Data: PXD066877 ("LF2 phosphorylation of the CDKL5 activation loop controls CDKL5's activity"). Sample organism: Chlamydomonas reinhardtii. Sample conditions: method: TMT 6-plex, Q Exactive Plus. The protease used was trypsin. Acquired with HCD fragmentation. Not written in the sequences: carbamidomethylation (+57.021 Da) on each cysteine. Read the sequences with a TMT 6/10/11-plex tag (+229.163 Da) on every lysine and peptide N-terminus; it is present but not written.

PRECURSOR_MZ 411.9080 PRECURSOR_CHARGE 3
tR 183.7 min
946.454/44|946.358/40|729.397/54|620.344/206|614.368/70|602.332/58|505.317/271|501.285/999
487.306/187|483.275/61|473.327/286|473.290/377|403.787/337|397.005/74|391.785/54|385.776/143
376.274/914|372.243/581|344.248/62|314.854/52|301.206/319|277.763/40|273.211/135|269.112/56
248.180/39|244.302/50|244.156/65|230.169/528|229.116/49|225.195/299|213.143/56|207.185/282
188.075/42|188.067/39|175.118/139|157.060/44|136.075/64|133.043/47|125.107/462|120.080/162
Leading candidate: AAELDEK
Estimated confidence: moderate, 65%
Other possibilities: AAEIDEK [very weak, 30%]
Leucine and isoleucine cannot be told apart here.
Measured neutral mass: 1232.702 Da
Ions assigned (top candidate): 229.116 -> int(LD) | 230.169 -> intact tag | 244.156 -> y2-18(2+) | 273.211 -> a1 | 301.206 -> b1 | 344.248 -> a2 | 372.243 -> b2 | 376.274 -> y1 | 473.290 -> a3 | 483.275 -> b3-18 | 487.306 -> y2-18 | 501.285 -> b3 | 505.317 -> y2 | 602.332 -> y3-18 | 614.368 -> b4 | 620.344 -> y3 | 729.397 -> b5